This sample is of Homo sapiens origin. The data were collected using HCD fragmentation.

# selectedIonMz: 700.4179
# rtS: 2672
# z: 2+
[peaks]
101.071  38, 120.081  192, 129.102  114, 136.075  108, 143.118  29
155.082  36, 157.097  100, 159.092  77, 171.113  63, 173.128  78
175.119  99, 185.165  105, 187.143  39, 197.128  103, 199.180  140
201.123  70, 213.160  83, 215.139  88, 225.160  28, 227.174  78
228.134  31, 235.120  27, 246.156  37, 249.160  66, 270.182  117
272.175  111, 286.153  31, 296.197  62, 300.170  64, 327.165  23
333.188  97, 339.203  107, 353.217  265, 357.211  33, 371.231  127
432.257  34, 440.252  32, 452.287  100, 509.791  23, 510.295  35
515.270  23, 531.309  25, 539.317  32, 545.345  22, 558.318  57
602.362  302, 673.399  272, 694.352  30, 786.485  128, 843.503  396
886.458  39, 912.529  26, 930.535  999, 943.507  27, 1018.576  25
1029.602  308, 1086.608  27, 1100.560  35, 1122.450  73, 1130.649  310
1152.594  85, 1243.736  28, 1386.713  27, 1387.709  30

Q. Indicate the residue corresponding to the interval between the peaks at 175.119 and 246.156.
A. That is a gap of 71.037, so it matches alanine (A) (residue mass 71.037).

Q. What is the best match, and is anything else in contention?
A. {"GVITVSGLAGLVSAR": 0.99}

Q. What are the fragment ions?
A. 930.535 (y10), 843.503 (y9), 1130.649 (y12), 1029.602 (y11), 602.362 (y6), 673.399 (y7), 353.217 (b4-18), 786.485 (y8), 371.231 (b4), 270.182 (b3), 129.102 (a2), 185.165 (int(VI-28)), 197.128 (int(IT-18)), 157.097 (b2), 452.287 (b5-18), 175.119 (y1), 333.188 (y3), 215.139 (int(IT)), 213.160 (int(VI)), 173.128 (int(TV-28)), 201.123 (int(TV)), 171.113 (int(GL)), 187.143 (int(IT-28)), 246.156 (y2), 432.257 (y4), 357.211 (int(VSGL)), 539.317 (b6-18), 143.118 (int(GL-28)), 1243.736 (y13), 912.529 (y10-18), 545.345 (y5)

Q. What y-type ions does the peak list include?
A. y1, y2, y3, y4, y5, y6, y7, y8, y9, y10, y11, y12 and y13.

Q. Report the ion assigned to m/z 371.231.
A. Peak m/z 371.231 -> b4: the first 4 residues (GVIT), charge 1+.

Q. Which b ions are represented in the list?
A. b2, b3 and b4.

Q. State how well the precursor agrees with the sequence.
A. Calc. m/z 700.4170, error +1.3 ppm.